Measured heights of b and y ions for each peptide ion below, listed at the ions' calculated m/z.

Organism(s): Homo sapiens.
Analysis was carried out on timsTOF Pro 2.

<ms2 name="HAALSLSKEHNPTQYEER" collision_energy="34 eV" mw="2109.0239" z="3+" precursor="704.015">
<Mz>280.140 304.162 537.788 593.341 594.810 596.267 643.336 651.789 724.326 839.421 859.411 903.942 915.953 922.427 951.471 986.990</Mz>
<intensity>33 89 85 22 93 70 53 52 56 100 87 30 74 97 76 57</intensity>
<assignment>"b3" "y2" "b10++" "b6" "b11++" "y4" "b12++" "y10++" "y5" "b15++" "y14++" "b16++" "y15++" "y7" "y16++" "y17++"</assignment>
</ms2>

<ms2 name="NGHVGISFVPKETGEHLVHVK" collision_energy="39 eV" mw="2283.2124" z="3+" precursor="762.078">
<Mz>309.131 408.199 465.220 482.309 578.305 595.393 638.854 665.337 687.380 712.370 732.452 812.405 853.965 861.494 910.507 911.473 939.018 988.552 1057.081 1148.606 1276.701 1373.754</Mz>
<intensity>100 41 22 26 29 60 28 31 64 81 46 51 54 6 60 32 39 47 54 23 41 23</intensity>
<assignment>"b3" "b4" "b5" "y4" "b6" "y5" "y11++" "b7" "y12++" "b14++" "y6" "b8" "y15++" "y7" "y16++" "b9" "y17++" "y18++" "y19++" "y10" "y11" "y12"</assignment>
</ms2>

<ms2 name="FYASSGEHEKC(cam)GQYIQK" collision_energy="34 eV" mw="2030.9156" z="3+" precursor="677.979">
<Mz>311.139 382.176 679.377 736.399 782.365 825.881 861.399 896.429 942.931 1153.567</Mz>
<intensity>35 30 32 36 41 40 94 25 100 41</intensity>
<assignment>"b2" "b3" "y5" "y6" "y13++" "y14++" "y15++" "y7" "y16++" "y9"</assignment>
</ms2>

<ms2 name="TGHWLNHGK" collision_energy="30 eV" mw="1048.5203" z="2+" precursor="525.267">
<Mz>296.135 455.236 568.320 709.342 754.399</Mz>
<intensity>89 100 67 72 78</intensity>
<assignment>"b3" "y4" "y5" "b6" "y6"</assignment>
</ms2>

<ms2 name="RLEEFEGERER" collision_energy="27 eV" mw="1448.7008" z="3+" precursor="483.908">
<Mz>230.635 270.192 323.667 399.235 528.278 590.765 638.302 646.327 647.307 675.346 804.389 990.453 1293.607</Mz>
<intensity>86 42 100 50 35 82 82 35 73 83 27 30 28</intensity>
<assignment>"y3++" "b2" "y5++" "b3" "b4" "y9++" "b10++" "y5" "y10++" "b5" "b6" "b8" "y10"</assignment>
</ms2>

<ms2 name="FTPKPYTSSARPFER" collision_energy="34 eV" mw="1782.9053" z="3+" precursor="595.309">
<Mz>249.123 475.246 525.770 607.302 655.828 719.875 734.387 768.402 775.421 818.926 949.485 1050.533 1310.649</Mz>
<intensity>24 64 38 45 100 81 24 59 33 44 24 22 32</intensity>
<assignment>"b2" "y8++" "y9++" "y10++" "y11++" "y12++" "b6" "y13++" "y6" "y14++" "y8" "y9" "y11"</assignment>
</ms2>

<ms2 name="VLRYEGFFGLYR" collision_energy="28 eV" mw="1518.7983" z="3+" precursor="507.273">
<Mz>328.182 338.182 359.698 369.261 451.266 506.766 508.288 654.330 655.356 661.367 673.351 710.872 718.388 802.425 859.446 865.457 988.489 1012.525 1069.547</Mz>
<intensity>45 24 24 35 31 4 100 24 82 40 18 26 47 36 8 55 7 19 16</intensity>
<assignment>"y5++" "y2" "b6++" "b3" "y3" "b8++" "y4" "y10++" "y5" "b5" "b11++" "y11++" "b6" "y6" "y7" "b7" "y8" "b8" "b9"</assignment>
</ms2>

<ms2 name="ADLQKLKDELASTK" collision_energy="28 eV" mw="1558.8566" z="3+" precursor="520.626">
<Mz>300.155 335.193 335.200 399.248 406.230 446.243 456.761 502.785 521.282 566.832 630.862 648.356 656.859 669.393 687.404 744.917 763.383 891.478 912.515 1004.562 1132.657 1154.642</Mz>
<intensity>27 50 79 59 65 71 91 59 79 59 65 32 56 30 100 52 42 33 34 24 16 30</intensity>
<assignment>"b3" "y3" "b6++" "b7++" "y4" "y8++" "b8++" "y9++" "b9++" "y10++" "y11++" "y6" "b12++" "b6" "y12++" "y13++" "y7" "y8" "b8" "y9" "y10" "b10"</assignment>
</ms2>

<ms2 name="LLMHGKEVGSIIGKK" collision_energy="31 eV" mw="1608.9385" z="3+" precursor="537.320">
<Mz>275.208 332.229 351.729 358.216 401.263 405.221 445.313 454.755 483.266 495.275 526.781 529.832 552.296 558.343 558.397 583.324 626.872 645.429 668.376 680.391 692.392 702.451 732.424 748.935 801.519 809.434 908.502 930.562 965.524 1052.556 1058.657 1115.678 1165.640 1252.737 1278.724</Mz>
<intensity>43 60 62 42 50 47 52 49 84 38 38 44 42 57 50 53 100 65 62 45 67 96 35 28 42 44 61 43 56 28 24 47 34 12 20</intensity>
<assignment>"y2" "y3" "y7++" "b3" "y8++" "b7++" "y4" "b8++" "b9++" "b4" "b10++" "y10++" "b5" "y11++" "y5" "b11++" "y12++" "y6" "b13++" "b6" "y13++" "y7" "b14++" "y14++" "y8" "b7" "b8" "y9" "b9" "b10" "y10" "y11" "b11" "y12" "b12"</assignment>
</ms2>

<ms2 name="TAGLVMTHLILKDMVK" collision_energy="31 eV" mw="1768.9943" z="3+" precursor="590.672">
<Mz>492.249 548.831 599.355 664.875 714.409 733.428 770.951 799.462 812.452 834.981 846.512 959.596 1197.702 1328.743</Mz>
<intensity>54 81 64 75 75 47 66 100 45 73 42 51 48 21</intensity>
<assignment>"y4" "y9++" "y10++" "y11++" "y12++" "y6" "y13++" "y14++" "b15++" "y15++" "y7" "y8" "y10" "y11"</assignment>
</ms2>

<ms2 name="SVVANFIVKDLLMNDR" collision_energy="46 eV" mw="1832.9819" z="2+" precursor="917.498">
<Mz>286.176 290.146 357.213 404.189 535.229 618.325 648.313 731.409 761.397 830.477 876.424 1004.519 1073.599 1103.588 1216.672 1363.740 1430.808 1477.783</Mz>
<intensity>56 43 18 63 46 47 100 30 29 54 39 27 25 71 38 43 12 25</intensity>
<assignment>"b3" "y2" "b4" "y3" "y4" "b6" "y5" "b7" "y6" "b8" "y7" "y8" "b10" "y9" "y10" "y11" "b13" "y12"</assignment>
</ms2>